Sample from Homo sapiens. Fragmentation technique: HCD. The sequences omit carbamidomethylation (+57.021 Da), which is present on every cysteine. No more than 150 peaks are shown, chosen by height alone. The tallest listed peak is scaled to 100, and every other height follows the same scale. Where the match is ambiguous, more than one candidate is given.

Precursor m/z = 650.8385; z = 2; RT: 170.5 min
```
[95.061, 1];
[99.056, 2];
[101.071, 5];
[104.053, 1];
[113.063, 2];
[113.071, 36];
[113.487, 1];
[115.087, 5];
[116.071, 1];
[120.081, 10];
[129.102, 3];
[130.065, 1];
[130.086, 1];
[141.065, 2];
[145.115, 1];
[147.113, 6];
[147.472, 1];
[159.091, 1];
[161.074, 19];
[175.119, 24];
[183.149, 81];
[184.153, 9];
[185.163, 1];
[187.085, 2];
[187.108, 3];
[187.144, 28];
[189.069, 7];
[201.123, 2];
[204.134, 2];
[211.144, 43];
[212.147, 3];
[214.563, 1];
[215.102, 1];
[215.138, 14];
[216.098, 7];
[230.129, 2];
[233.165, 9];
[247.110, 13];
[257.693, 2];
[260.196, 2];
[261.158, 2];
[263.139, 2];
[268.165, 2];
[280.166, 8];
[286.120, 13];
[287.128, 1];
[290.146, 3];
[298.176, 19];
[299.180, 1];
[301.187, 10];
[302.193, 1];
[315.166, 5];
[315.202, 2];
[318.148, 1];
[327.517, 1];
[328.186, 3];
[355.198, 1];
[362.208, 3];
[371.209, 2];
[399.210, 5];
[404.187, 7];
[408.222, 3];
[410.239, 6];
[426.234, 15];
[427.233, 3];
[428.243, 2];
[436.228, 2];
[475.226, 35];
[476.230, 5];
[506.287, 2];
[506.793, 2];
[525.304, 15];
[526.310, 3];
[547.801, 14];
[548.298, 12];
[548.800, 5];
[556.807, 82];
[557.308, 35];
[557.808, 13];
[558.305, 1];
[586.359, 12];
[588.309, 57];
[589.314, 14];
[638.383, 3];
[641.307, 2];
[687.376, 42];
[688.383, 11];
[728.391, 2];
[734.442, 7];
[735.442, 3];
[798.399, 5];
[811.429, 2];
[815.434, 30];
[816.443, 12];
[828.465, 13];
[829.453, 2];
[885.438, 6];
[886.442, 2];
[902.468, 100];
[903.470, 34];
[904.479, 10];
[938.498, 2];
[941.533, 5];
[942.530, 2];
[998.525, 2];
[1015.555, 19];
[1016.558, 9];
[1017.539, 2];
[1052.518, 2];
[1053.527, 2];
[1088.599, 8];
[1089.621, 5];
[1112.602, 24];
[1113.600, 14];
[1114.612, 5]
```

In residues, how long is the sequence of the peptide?
A total of 12 residues.

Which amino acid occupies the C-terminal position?
R (arginine).

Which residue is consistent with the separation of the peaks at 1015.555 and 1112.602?
The separation is 97.047, consistent with proline (P) at residue mass 97.053.

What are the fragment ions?
y1 +R 175.119 | y2 +D 290.146 | y3 +N 404.187 | y4 +A 475.226 | y5 +I 588.309 | y6 +V 687.376 | y7 +Q 815.434 | y7 2+ 408.222 | y8 +S 902.468 | y9 +L 1015.555 | y10 +P 1112.602 | y10 2+ 556.807 | b2 +GM 189.069 | b3 +P 286.120 | b4 +L 399.210 | y8-NH3 885.438 | y9-NH3 998.525 | y10-H2O 2+ 547.801 | a2 161.074 | a4 371.209 | internal PL-CO 183.149 | internal LS 201.123 | internal PL 211.144 | internal SQ 216.098 | internal PLS-H2O 280.166 | internal PLS 298.176 | internal SQV 315.166 | internal PLSQ 426.234 | internal PLSQV 525.304 | internal PLSQVI 638.383 | imm Q 101.071 | imm M 104.053 | internal PL-CO isotope 184.153 | internal PL isotope 212.147 | internal PLS isotope 299.180 | y4 isotope 476.230 | internal PLSQV isotope 526.310 | y10-H2O 2+ isotope 548.298 | y10-H2O 2+ 2nd isotope 548.800 | y10 2+ isotope 557.308 | y10 2+ 2nd isotope 557.808 | y10 2+ 3rd isotope 558.305 | y5 isotope 589.314 | y6 isotope 688.383 | y7 isotope 816.443 | y8-NH3 isotope 886.442 | y8 isotope 903.470 | y8 2nd isotope 904.479 | y9 isotope 1016.558 | y10 isotope 1113.600 | y10 2nd isotope 1114.612

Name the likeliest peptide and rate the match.
GMPLSQVIANDR
How sure: confident
Other contenders: none

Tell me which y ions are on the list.
y1, y2, y3, y4, y5, y6, y7, y8, y9 and y10.

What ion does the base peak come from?
The ion y8 accounts for m/z 902.468: the last 8 residues (SQVIANDR), charge 1+.

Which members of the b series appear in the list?
b2, b3 and b4.